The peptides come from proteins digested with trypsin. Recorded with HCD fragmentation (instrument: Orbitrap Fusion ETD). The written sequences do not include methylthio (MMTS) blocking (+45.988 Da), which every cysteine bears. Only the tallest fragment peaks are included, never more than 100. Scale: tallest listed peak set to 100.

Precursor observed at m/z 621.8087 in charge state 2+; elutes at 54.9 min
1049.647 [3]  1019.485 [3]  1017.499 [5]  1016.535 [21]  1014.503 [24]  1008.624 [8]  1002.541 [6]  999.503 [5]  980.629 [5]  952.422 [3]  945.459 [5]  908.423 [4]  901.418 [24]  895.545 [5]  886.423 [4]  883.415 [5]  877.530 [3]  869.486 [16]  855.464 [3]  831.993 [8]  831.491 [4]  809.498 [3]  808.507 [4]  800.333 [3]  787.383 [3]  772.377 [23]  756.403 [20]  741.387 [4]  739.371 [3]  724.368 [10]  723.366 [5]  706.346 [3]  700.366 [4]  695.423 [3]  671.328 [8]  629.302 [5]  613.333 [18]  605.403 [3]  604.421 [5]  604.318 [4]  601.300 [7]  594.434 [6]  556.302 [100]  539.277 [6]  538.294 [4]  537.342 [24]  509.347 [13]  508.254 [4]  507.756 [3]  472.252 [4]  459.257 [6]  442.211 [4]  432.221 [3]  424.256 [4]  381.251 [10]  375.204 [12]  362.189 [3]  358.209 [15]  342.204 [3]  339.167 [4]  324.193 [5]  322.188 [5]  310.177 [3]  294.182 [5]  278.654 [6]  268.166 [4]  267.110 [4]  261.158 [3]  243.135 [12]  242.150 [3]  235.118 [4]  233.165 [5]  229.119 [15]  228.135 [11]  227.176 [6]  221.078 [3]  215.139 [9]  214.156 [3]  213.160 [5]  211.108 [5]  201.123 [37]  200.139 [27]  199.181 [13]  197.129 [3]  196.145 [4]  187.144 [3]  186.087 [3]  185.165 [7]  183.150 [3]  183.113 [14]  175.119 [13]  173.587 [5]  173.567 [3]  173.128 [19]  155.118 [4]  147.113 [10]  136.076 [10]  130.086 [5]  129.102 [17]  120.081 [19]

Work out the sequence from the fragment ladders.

Precursor m/z 621.8087, charge 2+, neutral mass 1241.603 Da.

The y series goes from the C-terminus, and its starting value is water plus a proton (19.018):
y1 175.119: +156.101 = R
y2 322.188: +147.069 = F
y4 556.302: +234.114 = a gap (could be A + Y, or F + S, or H + P, in either order)
y5 671.328: +115.026 = D
y6 772.377: +101.049 = T
y7 901.418: +129.041 = E
y8 1014.503: +113.085 = L/I
From the final y ion to the whole peptide (MH+): 228.11 = a gap (could be D + L/I, or E + V, or M + P, in either order)

b ladder, starting at 1.007 for a proton, read from the N-terminus:
b2 229.119: +228.112 = a gap (could be D + L/I, or E + V, or M + P, in either order)
b3 342.204: +113.085 = L/I

These singly charged ions give only part of the sequence: [gap 228.112]LETD[gap 234.114]FR. Mass does not tell L from I, so L stands for either.

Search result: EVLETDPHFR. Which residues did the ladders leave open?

The gap of 228.112 is EV, calculated 228.111.
The gap of 234.114 is PH, calculated 234.112.
The peptide's calculated mass is 1241.604 Da.

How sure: 99%
Identified fragments:
175.12  y1
322.19  y2
556.30  y4
671.33  y5
772.38  y6
901.42  y7
1014.50  y8
507.76  y8++
229.12  b2
342.20  b3
538.29  y4-H2O
539.28  y4-NH3
883.42  y7-H2O
211.11  b2-H2O
324.19  b3-H2O
201.12  a2
120.08  immonium F
508.25  y8++ 13C